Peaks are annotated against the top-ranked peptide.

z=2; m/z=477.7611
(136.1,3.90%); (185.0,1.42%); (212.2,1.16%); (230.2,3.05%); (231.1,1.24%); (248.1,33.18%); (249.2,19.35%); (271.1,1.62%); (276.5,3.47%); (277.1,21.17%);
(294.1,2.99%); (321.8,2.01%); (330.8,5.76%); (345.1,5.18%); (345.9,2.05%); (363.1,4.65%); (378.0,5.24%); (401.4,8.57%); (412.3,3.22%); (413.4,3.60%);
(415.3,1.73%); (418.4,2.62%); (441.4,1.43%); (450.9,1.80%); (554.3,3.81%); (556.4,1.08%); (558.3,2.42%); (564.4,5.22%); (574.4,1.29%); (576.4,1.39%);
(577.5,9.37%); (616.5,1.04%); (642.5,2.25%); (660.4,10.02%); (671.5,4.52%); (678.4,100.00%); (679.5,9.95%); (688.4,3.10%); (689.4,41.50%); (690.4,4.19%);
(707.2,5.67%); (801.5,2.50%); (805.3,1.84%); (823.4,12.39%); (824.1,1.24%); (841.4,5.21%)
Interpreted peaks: 248.1 -> y2 +TK; 363.1 -> y3 +D; 577.5 -> y5 +TL; 678.4 -> y6 +T; 841.4 -> y7 +Y; 277.1 -> b2 +IY; 378.0 -> b3 +T; 707.2 -> b6 +TLD; 345.1 -> y3-H2O; 660.4 -> y6-H2O; 823.4 -> y7-H2O; 689.4 -> b6-H2O; 136.1 -> imm. Y; 679.5 -> y6 13C; 690.4 -> b6-H2O 13C
Peptide call: IYTTLDTK
Estimated probability: 98%
Chemical formula: C43H71N9O15
Theoretical neutral mass: 953.5070 Da
Intensity explained: 73%
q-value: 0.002

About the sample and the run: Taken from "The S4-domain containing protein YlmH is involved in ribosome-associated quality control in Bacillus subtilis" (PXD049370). organism=Bacillus subtilis subsp. subtilis str. 168. Conditions of this sample: strain: 168; material: cells; medium: LB; extract: anti-FLAG affinity pull-down, in-gel tryptic digest. Digestion protease: trypsin. Acquired on Q Exactive Plus. Fragment masses are of low resolution, good to about 0.5 m/z.